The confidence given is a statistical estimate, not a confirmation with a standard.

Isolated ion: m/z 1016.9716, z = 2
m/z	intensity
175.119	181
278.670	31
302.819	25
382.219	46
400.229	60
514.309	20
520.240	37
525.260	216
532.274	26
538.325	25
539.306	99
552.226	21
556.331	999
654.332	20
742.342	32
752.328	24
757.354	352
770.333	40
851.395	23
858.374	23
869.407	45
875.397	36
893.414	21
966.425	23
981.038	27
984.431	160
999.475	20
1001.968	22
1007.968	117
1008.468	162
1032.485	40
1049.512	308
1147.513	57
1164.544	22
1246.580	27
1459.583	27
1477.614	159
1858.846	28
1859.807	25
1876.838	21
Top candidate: FGISDSYVDGSSFDPQRR
Match probability: 90%
Modifications: none | Precursor mass error: +0.0 ppm | Share of listed intensity explained: 87% | Protein: Serine/arginine repetitive matrix protein 2 (Srrm2, Q8BTI8) | Protein's organism: Mus musculus | Order taken from the database: F1-D5, S6-Y7, G10-D14, P15-R17
Peak annotations:
- 556.331: y4
- 757.354: y13 2+
- 1049.512: y9
- 525.260: y9 2+
- 175.119: y1
- 1008.468: precursor-NH3 2+
- 984.431: b9
- 1477.614: b14
- 1007.968: precursor-H2O 2+
- 539.306: y4-NH3
- 1147.513: y10-NH3
- 382.219: int PQR
- 869.407: b8
- 1032.485: y9-NH3
- 770.333: b7
- 520.240: b5
- 742.342: a7
- 1246.580: y11-NH3
- 752.328: b7-H2O
- 966.425: b9-H2O
- 851.395: b8-H2O
- 1164.544: y10
- 654.332: y5-NH3

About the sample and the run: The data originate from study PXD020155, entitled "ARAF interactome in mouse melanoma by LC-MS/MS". The material is from Mus musculus. Conditions of this sample: strain: NRAS-mutated mouse melanoma cells; material: cultured melanoma cells; medium: HAM F-12 with 10% fetal bovine serum; extract: anti-ARAF immunoprecipitation, on-bead tryptic digest. Cleaved with trypsin. Acquisition: HCD on Q Exactive HF-X.